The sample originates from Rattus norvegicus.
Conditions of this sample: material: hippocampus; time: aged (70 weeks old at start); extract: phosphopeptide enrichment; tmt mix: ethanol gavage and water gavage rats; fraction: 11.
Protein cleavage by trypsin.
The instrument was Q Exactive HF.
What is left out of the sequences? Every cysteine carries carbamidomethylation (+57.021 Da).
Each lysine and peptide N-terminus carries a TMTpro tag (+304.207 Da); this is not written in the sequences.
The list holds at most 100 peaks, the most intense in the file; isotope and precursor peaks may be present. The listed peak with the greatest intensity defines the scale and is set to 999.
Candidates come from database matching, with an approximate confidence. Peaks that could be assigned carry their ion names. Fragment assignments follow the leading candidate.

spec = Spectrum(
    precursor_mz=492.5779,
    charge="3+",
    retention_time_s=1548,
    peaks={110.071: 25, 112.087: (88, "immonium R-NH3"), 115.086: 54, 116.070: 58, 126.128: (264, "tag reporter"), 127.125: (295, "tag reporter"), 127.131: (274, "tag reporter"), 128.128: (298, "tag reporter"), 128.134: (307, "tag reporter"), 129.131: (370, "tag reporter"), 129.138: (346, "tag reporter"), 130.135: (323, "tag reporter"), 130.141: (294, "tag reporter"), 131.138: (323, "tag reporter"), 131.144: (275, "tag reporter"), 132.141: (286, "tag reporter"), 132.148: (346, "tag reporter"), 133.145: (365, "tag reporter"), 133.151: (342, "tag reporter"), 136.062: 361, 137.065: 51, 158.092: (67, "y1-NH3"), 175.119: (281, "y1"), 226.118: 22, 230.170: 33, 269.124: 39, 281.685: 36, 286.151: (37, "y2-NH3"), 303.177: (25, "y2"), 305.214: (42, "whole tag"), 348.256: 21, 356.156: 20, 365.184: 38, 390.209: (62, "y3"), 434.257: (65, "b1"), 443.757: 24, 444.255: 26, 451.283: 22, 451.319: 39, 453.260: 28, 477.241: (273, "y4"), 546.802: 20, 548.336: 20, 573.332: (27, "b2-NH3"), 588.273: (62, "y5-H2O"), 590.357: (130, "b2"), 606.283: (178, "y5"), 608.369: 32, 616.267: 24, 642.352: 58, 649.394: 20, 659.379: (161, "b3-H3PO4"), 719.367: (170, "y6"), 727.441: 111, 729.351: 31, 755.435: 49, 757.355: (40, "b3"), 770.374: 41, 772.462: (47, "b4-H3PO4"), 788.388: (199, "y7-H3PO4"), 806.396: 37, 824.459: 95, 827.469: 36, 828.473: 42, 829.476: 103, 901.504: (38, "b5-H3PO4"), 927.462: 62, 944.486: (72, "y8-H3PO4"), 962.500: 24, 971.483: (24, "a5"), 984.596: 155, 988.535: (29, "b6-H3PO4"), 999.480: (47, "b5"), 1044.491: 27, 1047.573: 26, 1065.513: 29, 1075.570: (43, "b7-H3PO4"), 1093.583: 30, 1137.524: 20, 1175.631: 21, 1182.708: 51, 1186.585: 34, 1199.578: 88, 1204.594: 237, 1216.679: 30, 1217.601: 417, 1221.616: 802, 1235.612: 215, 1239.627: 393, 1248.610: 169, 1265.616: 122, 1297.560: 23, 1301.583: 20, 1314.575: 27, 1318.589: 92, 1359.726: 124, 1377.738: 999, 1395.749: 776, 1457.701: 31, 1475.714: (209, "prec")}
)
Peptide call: ERS(ph)LESSQR
Assignment confidence: near certain, 99%
Modified residues: phosphorylation on S3
Precursor mass error: +1.1 ppm
Matched intensity: 52%
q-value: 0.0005
Source protein: Disks large-associated protein 1 (Dlgap1, P97836)
Organism: Rattus norvegicus
Observed mass: 1474.712 Da
Order not shown by the fragments: none